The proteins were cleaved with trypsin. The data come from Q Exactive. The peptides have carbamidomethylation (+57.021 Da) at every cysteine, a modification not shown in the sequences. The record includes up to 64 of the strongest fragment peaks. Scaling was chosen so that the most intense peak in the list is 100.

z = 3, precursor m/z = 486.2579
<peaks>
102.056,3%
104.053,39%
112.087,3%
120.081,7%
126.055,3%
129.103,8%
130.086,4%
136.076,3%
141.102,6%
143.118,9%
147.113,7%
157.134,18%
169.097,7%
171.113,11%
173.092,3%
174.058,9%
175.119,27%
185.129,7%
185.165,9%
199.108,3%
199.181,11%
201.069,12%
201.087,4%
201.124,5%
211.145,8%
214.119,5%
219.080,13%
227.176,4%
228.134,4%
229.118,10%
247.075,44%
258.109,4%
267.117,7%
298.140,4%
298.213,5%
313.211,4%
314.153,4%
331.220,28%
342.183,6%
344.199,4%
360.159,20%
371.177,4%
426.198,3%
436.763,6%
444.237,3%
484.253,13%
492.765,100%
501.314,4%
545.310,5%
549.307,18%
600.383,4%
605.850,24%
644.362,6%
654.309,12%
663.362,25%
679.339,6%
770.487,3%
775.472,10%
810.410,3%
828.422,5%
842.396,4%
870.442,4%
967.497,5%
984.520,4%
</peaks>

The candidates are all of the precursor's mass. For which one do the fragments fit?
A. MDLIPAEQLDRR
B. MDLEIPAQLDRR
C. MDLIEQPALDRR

Option A. Count of matched b and y ions: 11 for A, 8 for B and 9 for C.

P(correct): 99%
Fragment annotation:
| m/z | ion |
|---|---|
| 492.765 | y8++ |
| 247.075 | b2 |
| 104.053 | immonium M |
| 331.220 | y2 |
| 175.119 | y1 |
| 663.362 | y11++ |
| 605.850 | y10++ |
| 360.159 | b3 |
| 549.307 | y9++ |
| 484.253 | y8-NH3++ |
| 219.080 | a2 |
| 654.309 | int(PAEQLD) |
| 199.181 | int(LI-CO) |
| 229.118 | int(DL) |
| 211.145 | int(IP) |
| 169.097 | int(PA) |
| 141.102 | int(PA-CO) |
| 201.124 | int(DL-CO) |
| 967.497 | y8-NH3 |
| 984.520 | y8 |
| 298.140 | int(PAE) |
| 258.109 | int(EQ) |
| 344.199 | y5++ |
| 313.211 | y2-H2O |
| 201.087 | int(AE) |
| 870.442 | y7-NH3 |
| 227.176 | int(LI) |
| 173.092 | int(AE-CO) |
| 444.237 | y7++ |
| 426.198 | int(PAEQ) |
| 112.087 | immonium R-NH3 |
| 102.056 | immonium E |